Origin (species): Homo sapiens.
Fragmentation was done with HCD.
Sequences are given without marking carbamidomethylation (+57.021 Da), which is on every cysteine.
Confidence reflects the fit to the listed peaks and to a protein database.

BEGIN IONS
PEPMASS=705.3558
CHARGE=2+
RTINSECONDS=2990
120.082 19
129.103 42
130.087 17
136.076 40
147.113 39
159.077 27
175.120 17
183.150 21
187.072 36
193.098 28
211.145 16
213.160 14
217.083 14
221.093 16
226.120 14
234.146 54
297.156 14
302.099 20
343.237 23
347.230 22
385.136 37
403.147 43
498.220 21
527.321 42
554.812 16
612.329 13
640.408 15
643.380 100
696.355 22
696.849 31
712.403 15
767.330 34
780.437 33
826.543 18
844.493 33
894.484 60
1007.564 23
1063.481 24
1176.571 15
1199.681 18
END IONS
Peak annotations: 129.103: y1-18, 130.087: y1-17, 147.113: y1, 159.077: a2, 187.072: b2, 217.083: internal-DT, 234.146: y2, 297.156: internal-PAQ, 302.099: b3, 347.230: y3, 385.136: b4-18, 403.147: b4, 498.220: b5-18, 554.812: y10^2+, 612.329: y11^2+, 643.380: y6, 696.355: parent-18^2+, 696.849: parent-17^2+, 767.330: b7, 780.437: y7, 894.484: y8, 1007.564: y9, 1063.481: b10, 1176.571: b11
Sequences that fit:
* DADTINHPAQLSK - confident
Mods: none | Calculated monoisotopic mass: 1408.6947 Da | Precursor mass error: +1.7 ppm | Matched intensity: 68% | Residues the ladder does not order: D1-A2, P8-Q10